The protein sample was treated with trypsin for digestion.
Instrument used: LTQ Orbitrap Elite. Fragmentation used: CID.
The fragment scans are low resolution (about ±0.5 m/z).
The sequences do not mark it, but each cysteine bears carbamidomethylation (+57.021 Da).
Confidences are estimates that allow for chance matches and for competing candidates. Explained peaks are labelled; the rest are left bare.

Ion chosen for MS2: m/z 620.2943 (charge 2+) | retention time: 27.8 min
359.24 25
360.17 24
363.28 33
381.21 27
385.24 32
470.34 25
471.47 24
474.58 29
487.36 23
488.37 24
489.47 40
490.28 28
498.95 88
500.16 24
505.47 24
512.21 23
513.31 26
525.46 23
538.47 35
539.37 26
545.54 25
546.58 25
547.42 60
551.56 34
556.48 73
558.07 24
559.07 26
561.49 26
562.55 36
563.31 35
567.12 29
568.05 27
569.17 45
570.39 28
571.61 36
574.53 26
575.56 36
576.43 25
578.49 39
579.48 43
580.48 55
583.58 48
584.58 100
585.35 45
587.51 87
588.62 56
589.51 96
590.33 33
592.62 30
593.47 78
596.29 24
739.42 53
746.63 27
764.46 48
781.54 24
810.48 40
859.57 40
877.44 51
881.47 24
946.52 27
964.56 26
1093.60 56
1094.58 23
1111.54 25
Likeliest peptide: none found